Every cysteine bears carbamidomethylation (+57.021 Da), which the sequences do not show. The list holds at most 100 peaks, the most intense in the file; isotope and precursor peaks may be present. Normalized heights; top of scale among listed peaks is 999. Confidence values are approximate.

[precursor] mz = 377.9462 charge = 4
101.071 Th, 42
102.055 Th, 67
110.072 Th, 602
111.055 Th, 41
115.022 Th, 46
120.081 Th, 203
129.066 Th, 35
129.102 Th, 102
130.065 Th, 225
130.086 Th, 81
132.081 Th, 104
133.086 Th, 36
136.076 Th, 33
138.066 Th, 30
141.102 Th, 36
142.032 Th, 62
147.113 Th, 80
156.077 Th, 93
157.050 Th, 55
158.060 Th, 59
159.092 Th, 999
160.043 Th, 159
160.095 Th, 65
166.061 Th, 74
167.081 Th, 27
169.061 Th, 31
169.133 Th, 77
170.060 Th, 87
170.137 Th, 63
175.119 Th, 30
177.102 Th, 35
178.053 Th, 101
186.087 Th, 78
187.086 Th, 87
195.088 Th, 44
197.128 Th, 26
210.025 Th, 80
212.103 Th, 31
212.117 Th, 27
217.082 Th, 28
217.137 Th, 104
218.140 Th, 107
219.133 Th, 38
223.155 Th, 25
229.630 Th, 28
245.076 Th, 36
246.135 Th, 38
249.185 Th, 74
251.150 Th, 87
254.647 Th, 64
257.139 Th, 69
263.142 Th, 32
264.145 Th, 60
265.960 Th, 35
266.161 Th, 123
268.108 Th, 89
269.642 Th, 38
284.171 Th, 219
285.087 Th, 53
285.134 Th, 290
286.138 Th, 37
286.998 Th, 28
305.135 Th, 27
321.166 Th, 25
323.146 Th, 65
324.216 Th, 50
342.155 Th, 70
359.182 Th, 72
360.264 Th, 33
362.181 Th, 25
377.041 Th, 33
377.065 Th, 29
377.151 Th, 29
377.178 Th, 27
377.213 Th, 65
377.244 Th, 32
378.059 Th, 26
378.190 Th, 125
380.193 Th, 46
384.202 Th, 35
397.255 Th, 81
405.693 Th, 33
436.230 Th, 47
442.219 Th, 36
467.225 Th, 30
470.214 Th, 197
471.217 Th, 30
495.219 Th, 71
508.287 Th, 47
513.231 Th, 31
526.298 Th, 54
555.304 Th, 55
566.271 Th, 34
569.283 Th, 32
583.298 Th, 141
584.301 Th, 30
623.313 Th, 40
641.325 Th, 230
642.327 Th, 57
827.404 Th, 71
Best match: VFHGQLWDELHK (0.99)
Chemical formula: C71H101N19O18 | Calculated monoisotopic mass: 1507.7572 Da | Error: -1.0 ppm | Matched intensity: 49% | Bond coverage: 8 of 11 | Measured neutral mass: 1507.756 Da | Stretches of unproven order: V1-H3, G4-Q5
Fragment matches:
147.113	y1 +K
284.171	y2 +H
397.255	y3 +L
526.298	y4 +E
641.325	y5 +D
321.166	y5^2
827.404	y6 +W
384.202	b3 +VFH
569.283	b5 +GQ
129.102	y1-H2O
130.086	y1-NH3
266.161	y2-H2O
508.287	y4-H2O
254.647	y4-H2O^2
623.313	y5-H2O
405.693	y6-NH3^2
323.146	int. HGQ
342.155	int. FHG
362.181	int. ELH-H2O
380.193	int. ELH
436.230	int. HGQL
470.214	int. FHGQ
495.219	int. DELH
101.071	immonium Q
102.055	immonium E
110.072	immonium H
120.081	immonium F
159.092	immonium W
160.095	immonium W 13C
471.217	int. FHGQ 13C
642.327	y5 13C

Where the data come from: Taxon: Macrostomum lignano. The sample: strain: DV1; material: adhesive footprints. enzyme=trypsin. The measurements used Q Exactive as the mass spectrometer and HCD for fragmentation.